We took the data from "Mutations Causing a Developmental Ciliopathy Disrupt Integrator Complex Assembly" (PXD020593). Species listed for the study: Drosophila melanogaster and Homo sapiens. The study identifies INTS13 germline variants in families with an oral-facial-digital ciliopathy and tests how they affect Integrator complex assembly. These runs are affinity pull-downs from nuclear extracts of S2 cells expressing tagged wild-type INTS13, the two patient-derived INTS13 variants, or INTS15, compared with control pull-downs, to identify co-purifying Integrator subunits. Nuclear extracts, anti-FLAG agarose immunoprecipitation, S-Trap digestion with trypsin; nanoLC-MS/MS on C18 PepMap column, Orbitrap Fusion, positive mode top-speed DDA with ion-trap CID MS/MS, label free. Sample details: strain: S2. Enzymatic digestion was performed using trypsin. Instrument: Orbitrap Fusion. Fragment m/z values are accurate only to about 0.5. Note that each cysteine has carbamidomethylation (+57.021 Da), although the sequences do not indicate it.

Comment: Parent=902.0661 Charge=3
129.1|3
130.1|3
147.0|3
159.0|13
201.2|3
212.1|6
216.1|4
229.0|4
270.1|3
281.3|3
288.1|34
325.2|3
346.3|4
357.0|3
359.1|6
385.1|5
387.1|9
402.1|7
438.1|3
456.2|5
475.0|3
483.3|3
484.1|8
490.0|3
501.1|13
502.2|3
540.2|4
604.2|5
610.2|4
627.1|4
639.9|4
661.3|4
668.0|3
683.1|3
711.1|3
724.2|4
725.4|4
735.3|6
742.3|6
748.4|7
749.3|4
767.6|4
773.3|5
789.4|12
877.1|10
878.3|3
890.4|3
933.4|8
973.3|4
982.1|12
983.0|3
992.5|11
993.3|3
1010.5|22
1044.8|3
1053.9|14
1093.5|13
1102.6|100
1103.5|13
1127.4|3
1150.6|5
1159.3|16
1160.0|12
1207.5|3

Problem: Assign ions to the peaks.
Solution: 147.0 = y1 +K; 346.3 = y3 +AK; 661.3 = y6 +GEE; 748.4 = y7 +S; 992.5 = y9 +DE; 789.4 = y15++; 933.4 = y18++ +NSS; 982.1 = y19++ +P; 1010.5 = y20++ +G; 1053.9 = y21++ +S; 1102.6 = y22++ +P; 1159.3 = y23++ +N; 159.0 = b2 +TG; 288.1 = b3 +E; 387.1 = b4 +V; 501.1 = b5 +N; 742.3 = b8 +PSG; 1127.4 = b12; 129.1 = y1-H2O; 130.1 = y1-NH3; 1093.5 = y22-H2O++; 270.1 = b3-H2O; 359.1 = a4; 502.2 = b5 iso1; 993.3 = y9 iso1

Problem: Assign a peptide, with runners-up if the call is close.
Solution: TGEVNPSGPNSSPDSASQDESGEEAKK - 99%

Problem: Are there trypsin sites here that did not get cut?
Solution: 1 missed, following K26.

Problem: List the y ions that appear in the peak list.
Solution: y1, y3, y6, y7, y9, y15, y18, y19, y20, y21, y22 and y23.

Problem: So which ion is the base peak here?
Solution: The signal at m/z 1102.6 corresponds to y22++, namely the last 22 residues (PSGPNSSPDSASQDESGEEAKK), charge 2+.

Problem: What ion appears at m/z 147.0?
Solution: The signal at m/z 147.0 corresponds to y1, namely the last residue (K), charge 1+.